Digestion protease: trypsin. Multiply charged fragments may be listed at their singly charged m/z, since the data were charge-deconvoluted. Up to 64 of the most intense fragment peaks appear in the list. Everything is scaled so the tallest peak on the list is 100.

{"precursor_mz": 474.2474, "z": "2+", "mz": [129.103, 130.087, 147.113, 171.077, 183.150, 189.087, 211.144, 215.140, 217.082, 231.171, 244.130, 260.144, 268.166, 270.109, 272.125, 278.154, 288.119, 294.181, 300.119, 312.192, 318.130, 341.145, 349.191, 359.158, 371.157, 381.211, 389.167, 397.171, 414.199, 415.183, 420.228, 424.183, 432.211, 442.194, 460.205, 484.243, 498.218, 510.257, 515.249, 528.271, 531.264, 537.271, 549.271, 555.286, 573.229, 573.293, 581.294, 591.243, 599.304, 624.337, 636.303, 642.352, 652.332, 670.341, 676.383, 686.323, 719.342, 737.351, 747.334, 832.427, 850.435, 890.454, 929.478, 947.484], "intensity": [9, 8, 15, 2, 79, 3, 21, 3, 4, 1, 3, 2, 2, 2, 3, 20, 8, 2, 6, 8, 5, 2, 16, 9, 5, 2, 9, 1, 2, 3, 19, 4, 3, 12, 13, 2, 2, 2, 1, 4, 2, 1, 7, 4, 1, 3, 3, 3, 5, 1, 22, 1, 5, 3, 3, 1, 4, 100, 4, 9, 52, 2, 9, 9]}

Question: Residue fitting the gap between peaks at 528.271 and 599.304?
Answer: Here the gap is 71.033, a match for alanine (A) with its residue mass of 71.037.

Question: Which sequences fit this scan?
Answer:
  PLTSEAAMK - near certain

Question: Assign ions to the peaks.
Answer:
  147.113 y1
  278.154 y2
  349.191 y3
  420.228 y4
  549.271 y5
  636.303 y6
  737.351 y7
  850.435 y8
  211.144 b2
  312.192 b3
  528.271 b5
  599.304 b6
  670.341 b7
  129.103 y1-H2O
  130.087 y1-NH3
  260.144 y2-H2O
  531.264 y5-H2O
  719.342 y7-H2O
  832.427 y8-H2O
  294.181 b3-H2O
  381.211 b4-H2O
  510.257 b5-H2O
  581.294 b6-H2O
  652.332 b7-H2O
  183.150 a2
  947.484 precursor
  171.077 int(TS-H2O)
  189.087 int(TS)
  215.140 int(LT)
  217.082 int(SE)
  270.109 int(SEA-H2O)
  272.125 int(EAA)
  288.119 int(SEA)
  300.119 int(TSE-H2O)
  318.130 int(TSE)
  359.158 int(SEAA)
  389.167 int(TSEA)

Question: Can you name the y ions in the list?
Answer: y1, y2, y3, y4, y5, y6, y7 and y8.

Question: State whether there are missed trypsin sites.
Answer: Zero.

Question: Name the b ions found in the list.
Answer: b2, b3, b5, b6 and b7.

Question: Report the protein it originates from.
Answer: Ribosomal protein L23A (LOC118267047, A0A0K2CTV1, Spodoptera frugiperda), residues 221 to 229; it is shared, with other genes numbering 1.